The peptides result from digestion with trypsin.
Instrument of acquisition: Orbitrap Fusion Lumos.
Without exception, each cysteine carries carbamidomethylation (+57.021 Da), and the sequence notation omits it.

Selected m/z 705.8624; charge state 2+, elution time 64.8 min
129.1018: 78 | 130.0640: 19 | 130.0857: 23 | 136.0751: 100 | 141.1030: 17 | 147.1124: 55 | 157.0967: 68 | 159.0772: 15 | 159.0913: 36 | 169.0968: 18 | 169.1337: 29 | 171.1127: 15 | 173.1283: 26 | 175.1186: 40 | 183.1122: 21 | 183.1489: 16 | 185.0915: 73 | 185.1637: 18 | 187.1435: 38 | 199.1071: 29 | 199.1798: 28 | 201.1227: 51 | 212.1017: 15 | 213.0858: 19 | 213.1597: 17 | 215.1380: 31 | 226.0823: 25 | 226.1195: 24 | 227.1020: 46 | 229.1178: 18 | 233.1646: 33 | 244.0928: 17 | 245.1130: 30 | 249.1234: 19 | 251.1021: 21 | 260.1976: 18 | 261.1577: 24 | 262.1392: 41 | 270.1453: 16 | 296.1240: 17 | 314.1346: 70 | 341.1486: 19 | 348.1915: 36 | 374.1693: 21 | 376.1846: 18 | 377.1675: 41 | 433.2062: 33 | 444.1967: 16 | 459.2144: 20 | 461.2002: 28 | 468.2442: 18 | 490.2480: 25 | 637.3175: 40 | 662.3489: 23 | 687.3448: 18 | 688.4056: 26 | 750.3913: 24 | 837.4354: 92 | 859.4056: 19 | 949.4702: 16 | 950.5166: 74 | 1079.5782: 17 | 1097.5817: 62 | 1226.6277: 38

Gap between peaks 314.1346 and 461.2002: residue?
A difference of 147.0656 is observed; it matches phenylalanine (F), residue mass 147.0684.

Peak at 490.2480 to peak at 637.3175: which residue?
Here the gap is 147.0695, a match for phenylalanine (F) with its residue mass of 147.0684.

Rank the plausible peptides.
SPEFLSLFIDDK
Confidence: confident

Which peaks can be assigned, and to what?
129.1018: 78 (y1-H2O) | 130.0640: 19 (unknown) | 130.0857: 23 (y1-NH3) | 136.0751: 100 (unknown) | 141.1030: 17 (unknown) | 147.1124: 55 (y1) | 157.0967: 68 (a2) | 159.0772: 15 (unknown) | 159.0913: 36 (unknown) | 169.0968: 18 (unknown) | 169.1337: 29 (unknown) | 171.1127: 15 (unknown) | 173.1283: 26 (int(LS-CO)) | 175.1186: 40 (unknown) | 183.1122: 21 (int(LS-H2O)) | 183.1489: 16 (unknown) | 185.0915: 73 (b2) | 185.1637: 18 (unknown) | 187.1435: 38 (unknown) | 199.1071: 29 (int(PE-CO)) | 199.1798: 28 (unknown) | 201.1227: 51 (int(LS)) | 212.1017: 15 (unknown) | 213.0858: 19 (unknown) | 213.1597: 17 (unknown) | 215.1380: 31 (unknown) | 226.0823: 25 (unknown) | 226.1195: 24 (unknown) | 227.1020: 46 (int(PE)) | 229.1178: 18 (int(ID)) | 233.1646: 33 (int(FL-CO)) | 244.0928: 17 (unknown) | 245.1130: 30 (y2-NH3) | 249.1234: 19 (unknown) | 251.1021: 21 (unknown) | 260.1976: 18 (unknown) | 261.1577: 24 (int(FL)) | 262.1392: 41 (y2) | 270.1453: 16 (unknown) | 296.1240: 17 (b3-H2O) | 314.1346: 70 (b3) | 341.1486: 19 (unknown) | 348.1915: 36 (int(FLS)) | 374.1693: 21 (int(PEF)) | 376.1846: 18 (int(FID)) | 377.1675: 41 (y3) | 433.2062: 33 (a4) | 444.1967: 16 (unknown) | 459.2144: 20 (unknown) | 461.2002: 28 (b4) | 468.2442: 18 (unknown) | 490.2480: 25 (y4) | 637.3175: 40 (y5) | 662.3489: 23 (y11^2) | 687.3448: 18 (unknown) | 688.4056: 26 (unknown) | 750.3913: 24 (y6) | 837.4354: 92 (y7) | 859.4056: 19 (unknown) | 949.4702: 16 (unknown) | 950.5166: 74 (y8) | 1079.5782: 17 (y9-H2O) | 1097.5817: 62 (y9) | 1226.6277: 38 (y10)